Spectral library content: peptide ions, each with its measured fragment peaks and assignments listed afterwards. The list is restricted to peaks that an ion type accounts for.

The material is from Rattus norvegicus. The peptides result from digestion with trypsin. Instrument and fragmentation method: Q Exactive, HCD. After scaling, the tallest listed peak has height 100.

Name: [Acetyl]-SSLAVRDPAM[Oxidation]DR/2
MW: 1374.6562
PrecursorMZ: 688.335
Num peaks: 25
112.087 3 R-NH3 immonium
158.092 4 y1-NH3
175.119 38 y1
199.071 9 b2-H2O
272.160 2 internal-SLA
273.119 2 y2-NH3
290.146 8 y2
302.170 3 a3
312.155 12 b3-H2O
330.165 22 b3
401.202 18 b4
500.268 2 b5
541.271 93 y5-CH4SO
605.268 15 y5
656.333 100 parent-CH4SO 2+
679.325 2 parent-H2O 2+
743.404 11 a7
753.389 3 b7-H2O
771.397 79 b7
859.364 2 y7-NH3
911.490 7 a9
922.471 3 b9-NH3
939.484 6 b9
1137.552 24 b11-CH4SO
1201.536 2 b11
Confidence: 99%

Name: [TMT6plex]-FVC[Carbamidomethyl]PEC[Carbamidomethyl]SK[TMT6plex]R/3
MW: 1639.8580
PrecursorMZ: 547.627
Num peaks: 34
112.087 10 R-NH3 immonium
120.081 20 F immonium
133.043 48 C(cam) immonium
158.092 6 y1-NH3
175.119 47 y1
199.107 8 internal-PE-CO
227.103 10 internal-PE
230.170 100 tag ion
349.243 21 a1
377.238 48 b1
381.709 8 y4-NH3 2+
387.132 10 internal-C[Carbamidomethyl]PE
390.223 62 y4 2+
448.311 10 a2
476.307 62 b2
494.759 10 y6-NH3 2+
503.271 24 y6 2+
541.624 6 parent-H2O 3+
541.954 7 parent-NH3 3+
574.774 6 y7-NH3 2+
583.286 31 y7 2+
602.383 16 y3-NH3
608.341 14 a3
632.820 32 y8 2+
636.337 67 b3
762.414 16 y4-NH3
779.440 8 y4
834.434 8 a5
862.433 21 b5
891.453 6 y5-NH3
988.510 13 y6-NH3
1005.534 35 y6
1165.566 18 y7
1264.627 6 y8
Confidence: 99%

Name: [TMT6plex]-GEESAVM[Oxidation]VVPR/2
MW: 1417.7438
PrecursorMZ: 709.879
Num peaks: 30
158.091 1 y1-NH3
175.117 3 y1
230.170 6 tag ion
255.145 8 y2-NH3
272.171 7 y2
287.191 1 b1
354.213 1 y3-NH3
371.240 2 y3
388.239 2 a2
416.234 3 b2
443.229 3 internal-M[Oxidation]VVP
470.308 2 y4
517.282 1 a3
545.276 3 b3
553.345 2 y5-CH4SO
604.314 1 a4
632.308 3 b4
675.350 2 a5
677.879 100 parent-CH4SO 2+
703.345 9 b5
723.451 1 y7-CH4SO
774.418 10 a6
802.414 9 b6
810.482 3 y8-CH4SO
885.450 9 b7-CH4SO
939.524 2 y9-CH4SO
949.448 3 b7
984.519 6 b8-CH4SO
1048.514 1 b8
1083.587 3 b9-CH4SO
Confidence: 99%